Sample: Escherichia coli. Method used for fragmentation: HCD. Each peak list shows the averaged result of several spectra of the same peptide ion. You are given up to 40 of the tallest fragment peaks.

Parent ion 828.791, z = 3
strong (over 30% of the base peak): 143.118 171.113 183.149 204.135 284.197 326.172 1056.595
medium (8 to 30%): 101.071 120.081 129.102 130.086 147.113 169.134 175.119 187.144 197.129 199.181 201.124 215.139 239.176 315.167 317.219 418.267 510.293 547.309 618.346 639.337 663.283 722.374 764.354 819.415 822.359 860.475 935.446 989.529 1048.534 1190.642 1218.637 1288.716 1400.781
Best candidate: AVLLGGDILDTQPLPVELAETLGK with a sodium ion in place of a proton (+21.982 Da) (unlocalised)
Confidence in the match: 0.99
Protein: D-2-hydroxyglutarate dehydrogenase (ydiJ, P77748)
Position in protein: 182-205
Peak labels:
147.11 y1
204.14 y2
317.22 y3
418.27 y4
547.31 y5
618.35 y6
860.48 y8
1056.60 y10
171.11 b2
284.20 b3
989.53 b10
1218.64 b12
129.10 y1-H2O
130.09 y1-NH3
201.12 y4-NH3++
143.12 a2
1190.64 a12
169.13 int PV-CO
187.14 int TL-CO
197.13 int PV
215.14 int TL
326.17 int PVE
510.29 int PVELA
639.34 int PVELAE
101.07 imm Q